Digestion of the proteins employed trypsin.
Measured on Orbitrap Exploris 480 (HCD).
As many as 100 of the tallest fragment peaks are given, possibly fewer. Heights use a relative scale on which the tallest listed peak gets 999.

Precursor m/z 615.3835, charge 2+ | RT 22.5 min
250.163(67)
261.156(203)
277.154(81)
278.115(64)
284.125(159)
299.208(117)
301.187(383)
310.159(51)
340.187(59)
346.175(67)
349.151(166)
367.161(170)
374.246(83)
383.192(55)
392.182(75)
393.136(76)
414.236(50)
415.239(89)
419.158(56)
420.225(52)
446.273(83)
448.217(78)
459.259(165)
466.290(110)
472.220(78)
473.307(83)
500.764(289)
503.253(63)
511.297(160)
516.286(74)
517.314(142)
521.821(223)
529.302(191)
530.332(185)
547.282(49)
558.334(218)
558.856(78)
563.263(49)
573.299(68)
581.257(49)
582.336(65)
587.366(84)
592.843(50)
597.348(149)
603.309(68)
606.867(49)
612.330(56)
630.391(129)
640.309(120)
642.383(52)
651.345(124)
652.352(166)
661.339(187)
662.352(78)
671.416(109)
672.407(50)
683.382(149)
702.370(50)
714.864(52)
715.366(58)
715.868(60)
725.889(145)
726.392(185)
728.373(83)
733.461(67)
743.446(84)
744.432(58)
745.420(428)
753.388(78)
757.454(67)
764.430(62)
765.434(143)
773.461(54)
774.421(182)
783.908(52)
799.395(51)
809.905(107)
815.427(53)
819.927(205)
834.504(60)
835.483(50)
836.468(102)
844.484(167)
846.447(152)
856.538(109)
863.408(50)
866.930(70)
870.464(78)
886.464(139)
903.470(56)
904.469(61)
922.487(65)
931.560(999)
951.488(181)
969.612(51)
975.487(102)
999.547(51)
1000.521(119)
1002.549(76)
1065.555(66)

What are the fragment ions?
261.16 is y2 +NK; 374.25 is y3 +I; 473.31 is y4 +V; 733.46 is y6 +FL; 834.50 is y7 +T; 931.56 is y8 +P; 466.29 is y8++; 530.33 is y9++ +K; 299.21 is b3 +IGK; 757.45 is b7; 856.54 is b8 +V; 969.61 is b9 +I; 521.82 is y9-NH3++; 606.87 is p-NH3++; 346.18 is int(PTF); 459.26 is int(PTFL); 671.42 is int(PTFLVI)

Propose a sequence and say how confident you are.
1. IGKPTFLVINK, probability 99%

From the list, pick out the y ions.
y2, y3, y4, y6, y7, y8 and y9.

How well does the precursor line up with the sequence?
Calculation gives m/z 615.3844, hence an error of -1.5 ppm.

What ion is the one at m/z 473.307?
m/z 473.307 is due to y4, that is, the last 4 residues (VINK), charge 1+.

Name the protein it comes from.
GTPase Era (era, A0A7Y4IHH2), residues 120 to 130.